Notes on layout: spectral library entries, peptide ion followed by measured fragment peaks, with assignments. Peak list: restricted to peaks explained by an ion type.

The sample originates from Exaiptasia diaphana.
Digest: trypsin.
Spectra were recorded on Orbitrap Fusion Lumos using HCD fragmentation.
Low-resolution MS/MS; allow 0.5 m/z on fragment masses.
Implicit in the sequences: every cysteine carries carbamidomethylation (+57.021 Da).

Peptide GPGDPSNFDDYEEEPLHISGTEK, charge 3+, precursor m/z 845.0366
120.2 32 imm(F)
127.2 39 a2
129.2 68 y1-H2O
136.1 66 imm(Y)
147.1 36 y1
155.1 28 b2
212.2 40 b3
258.2 23 y2-H2O
299.2 24 a4
327.2 74 b4
491.5 35 y9++
521.4 46 y5
634.4 38 y6
736.5 21 y19+++
771.4 47 y7
884.6 21 y8
981.6 100 y9
982.6 49 y9 13C
1002.5 34 b10
1103.9 32 y19++
1110.6 21 y10
1239.7 24 y11
Confidence in the match: firm, 99%